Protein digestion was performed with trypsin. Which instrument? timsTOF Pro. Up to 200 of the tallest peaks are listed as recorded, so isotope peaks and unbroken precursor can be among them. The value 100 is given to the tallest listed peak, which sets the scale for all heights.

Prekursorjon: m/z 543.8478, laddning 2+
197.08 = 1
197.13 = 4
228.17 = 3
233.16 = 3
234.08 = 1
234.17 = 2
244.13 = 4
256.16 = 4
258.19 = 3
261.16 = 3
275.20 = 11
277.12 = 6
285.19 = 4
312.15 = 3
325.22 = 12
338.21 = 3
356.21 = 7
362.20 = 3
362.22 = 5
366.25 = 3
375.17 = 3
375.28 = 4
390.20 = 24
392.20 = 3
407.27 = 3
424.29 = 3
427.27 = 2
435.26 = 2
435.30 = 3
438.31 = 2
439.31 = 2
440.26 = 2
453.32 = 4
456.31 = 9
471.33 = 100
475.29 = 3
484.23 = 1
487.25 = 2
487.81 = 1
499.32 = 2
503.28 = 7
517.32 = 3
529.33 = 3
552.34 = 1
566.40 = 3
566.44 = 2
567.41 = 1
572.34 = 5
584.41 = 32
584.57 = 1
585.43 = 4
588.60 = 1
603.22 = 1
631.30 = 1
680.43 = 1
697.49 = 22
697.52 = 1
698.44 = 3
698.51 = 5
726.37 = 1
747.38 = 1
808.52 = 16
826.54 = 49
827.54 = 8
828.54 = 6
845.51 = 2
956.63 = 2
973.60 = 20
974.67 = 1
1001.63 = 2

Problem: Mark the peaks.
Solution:
m/z 471.33: y4
m/z 826.54: y7
m/z 584.41: y5
m/z 390.20: b3
m/z 697.49: y6
m/z 973.60: y8
m/z 808.52: y7-H2O
m/z 325.22: int PVK
m/z 275.20: y2
m/z 827.54: y7 13C
m/z 503.28: b4
m/z 277.12: int FE
m/z 828.54: y7 13C2
m/z 197.13: int PV
m/z 453.32: y4-H2O
m/z 362.20: a3
m/z 233.16: a2
m/z 475.29: a4
m/z 261.16: b2

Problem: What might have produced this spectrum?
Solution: IFELLPVKK (confident, 99%)

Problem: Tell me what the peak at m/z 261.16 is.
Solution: At m/z 261.16 the ion is b2, which denotes the first 2 residues (IF), charge 1+.

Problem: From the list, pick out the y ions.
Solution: y2, y4, y5, y6, y7 and y8.

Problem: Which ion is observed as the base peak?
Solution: That peak, m/z 471.33, is y4: the last 4 residues (PVKK), charge 1+.

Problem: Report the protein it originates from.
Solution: Alpha-2-macroglobulin-like (LOC116038988, A0A8C9XM70, Sander lucioperca), residues 620 to 628; it is shared, with other genes numbering 1.